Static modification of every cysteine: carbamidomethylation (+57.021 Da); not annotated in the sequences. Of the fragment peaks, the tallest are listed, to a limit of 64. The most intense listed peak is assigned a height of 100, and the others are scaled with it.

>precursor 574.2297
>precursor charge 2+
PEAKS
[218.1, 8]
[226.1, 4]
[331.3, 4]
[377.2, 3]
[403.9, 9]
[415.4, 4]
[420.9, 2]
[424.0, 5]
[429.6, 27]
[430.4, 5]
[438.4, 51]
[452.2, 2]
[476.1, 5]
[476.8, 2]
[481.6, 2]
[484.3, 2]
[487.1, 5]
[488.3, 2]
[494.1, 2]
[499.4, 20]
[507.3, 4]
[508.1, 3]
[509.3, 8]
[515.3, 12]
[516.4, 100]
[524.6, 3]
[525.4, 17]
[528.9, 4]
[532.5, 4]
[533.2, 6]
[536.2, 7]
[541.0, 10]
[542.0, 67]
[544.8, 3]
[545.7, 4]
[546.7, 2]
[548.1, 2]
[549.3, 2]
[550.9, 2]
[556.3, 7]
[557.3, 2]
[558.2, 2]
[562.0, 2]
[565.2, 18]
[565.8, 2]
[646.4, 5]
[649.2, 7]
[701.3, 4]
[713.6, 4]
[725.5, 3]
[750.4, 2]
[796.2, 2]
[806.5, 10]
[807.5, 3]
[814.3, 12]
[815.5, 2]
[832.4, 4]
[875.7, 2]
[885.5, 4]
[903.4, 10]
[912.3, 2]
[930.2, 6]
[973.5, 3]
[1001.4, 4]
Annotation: y2 at 218.1; y3 at 331.3; y7++ at 403.9; y8-H3PO4++ at 438.4; y5 at 499.4; prec-H3PO4++ at 525.4; prec-H2O++ at 565.2; y6 at 646.4; b5 at 649.2; y7 at 806.5; y7 iso1 at 807.5; b8-H3PO4 at 832.4; b9-H3PO4 at 903.4; b8-H2O at 912.3; b8 at 930.2; b9 at 1001.4
Sequence: SSS[Phospho]CM[Oxidation]PALAK
Confidence: probable, 95%
Elemental formula: C42H75N12O19PS2; Share of listed intensity explained: 33%; Bond coverage: 6 of 9; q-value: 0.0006; Precursor neutral mass: 1146.445 Da; Order taken from the database: S1-S3, P6-A7

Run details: The sample under study is from Arabidopsis thaliana. Phosphoproteome analysis of Arabidopsis guard cell protoplasts from wild type and phot1-5 phot2-1 mutant, kept under red light with or without a blue light pulse. The aim is to find which H+-ATPase sites are phosphorylated in response to blue light in a phototropin-dependent way. The peptides result from digestion with trypsin. Instrument = LTQ Orbitrap. Fragment tolerance: 0.5 m/z.